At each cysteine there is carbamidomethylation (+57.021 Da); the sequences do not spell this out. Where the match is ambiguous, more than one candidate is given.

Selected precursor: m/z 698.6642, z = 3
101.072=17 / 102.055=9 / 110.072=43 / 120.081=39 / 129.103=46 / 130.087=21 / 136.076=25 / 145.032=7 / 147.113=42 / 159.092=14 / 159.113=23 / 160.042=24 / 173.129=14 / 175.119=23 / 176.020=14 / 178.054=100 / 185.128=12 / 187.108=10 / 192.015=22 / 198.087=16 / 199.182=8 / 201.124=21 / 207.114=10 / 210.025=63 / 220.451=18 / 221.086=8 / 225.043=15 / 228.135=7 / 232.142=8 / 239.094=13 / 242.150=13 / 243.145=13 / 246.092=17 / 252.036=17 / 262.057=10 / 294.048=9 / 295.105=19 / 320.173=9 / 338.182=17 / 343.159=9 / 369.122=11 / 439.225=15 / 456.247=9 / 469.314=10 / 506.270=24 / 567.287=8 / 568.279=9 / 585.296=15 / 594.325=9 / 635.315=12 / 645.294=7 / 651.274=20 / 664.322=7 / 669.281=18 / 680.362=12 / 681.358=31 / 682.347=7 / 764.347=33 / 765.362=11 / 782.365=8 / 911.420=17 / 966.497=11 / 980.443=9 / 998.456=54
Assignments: 175.119 -> y(1), 506.270 -> y(4), 635.315 -> y(5), 764.347 -> y(6), 911.420 -> y(7), 998.456 -> y(8), 669.281 -> b(6), 782.365 -> b(7), 651.274 -> b(6)-H2O, 980.443 -> b(9)-NH3, 101.072 -> immonium Q, 102.055 -> immonium E, 110.072 -> immonium H, 120.081 -> immonium F, 136.076 -> immonium Y
Plausible peptides:
1) HEDSLSIQSVSFEEPYAR	probable
PTMs: none
Elemental formula: C91H136N24O33
Bonds covered: 8 of 17
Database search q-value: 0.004
Stretches of unproven order: H1-S6, Q8-V10, P15-A17

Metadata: Digestion enzyme: trypsin. Run on Orbitrap Fusion. Where isotope peaks gave a fragment's charge, it was converted to its singly charged m/z.